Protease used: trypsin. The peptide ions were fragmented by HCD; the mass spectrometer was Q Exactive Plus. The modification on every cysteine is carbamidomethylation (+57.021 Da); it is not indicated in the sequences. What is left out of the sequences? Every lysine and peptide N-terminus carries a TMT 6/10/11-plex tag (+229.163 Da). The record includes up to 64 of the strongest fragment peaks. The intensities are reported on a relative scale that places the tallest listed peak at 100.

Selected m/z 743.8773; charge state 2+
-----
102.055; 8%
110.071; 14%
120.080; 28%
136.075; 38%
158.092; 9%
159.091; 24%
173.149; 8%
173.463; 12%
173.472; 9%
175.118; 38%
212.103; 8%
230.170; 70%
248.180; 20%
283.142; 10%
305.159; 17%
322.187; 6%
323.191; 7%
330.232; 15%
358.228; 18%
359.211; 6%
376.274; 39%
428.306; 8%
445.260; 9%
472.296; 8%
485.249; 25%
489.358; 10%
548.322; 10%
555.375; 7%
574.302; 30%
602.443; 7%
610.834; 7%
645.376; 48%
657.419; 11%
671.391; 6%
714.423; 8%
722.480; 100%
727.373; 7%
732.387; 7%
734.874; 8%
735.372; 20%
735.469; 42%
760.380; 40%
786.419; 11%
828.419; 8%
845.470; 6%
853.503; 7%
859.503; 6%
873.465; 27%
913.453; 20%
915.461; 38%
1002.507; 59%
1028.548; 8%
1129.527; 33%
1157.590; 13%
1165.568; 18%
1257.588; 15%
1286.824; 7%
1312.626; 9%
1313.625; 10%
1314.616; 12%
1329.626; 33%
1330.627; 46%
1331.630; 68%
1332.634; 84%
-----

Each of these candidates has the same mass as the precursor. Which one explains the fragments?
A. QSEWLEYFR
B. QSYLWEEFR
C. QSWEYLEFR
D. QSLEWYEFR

A, QSEWLEYFR. b and y ions with a match: 14 for A, 7 for B, 9 for C and 8 for D.

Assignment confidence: 0.99
What each peak is:
230.17  intact tag
1002.51  b6
760.38  b4
136.08  immonium Y
175.12  y1
1129.53  y8
574.30  b3
120.08  immonium F
873.47  b5
485.25  y3
159.09  immonium W
913.45  y6
735.37  prec-NH3++
358.23  b1
1165.57  b7
305.16  y2-NH3
330.23  a1
1313.63  b8 isotope
445.26  b2
1312.63  b8
158.09  y1-NH3
102.06  immonium E
734.87  prec-H2O++
732.39  a4
727.37  y5
845.47  a5
322.19  y2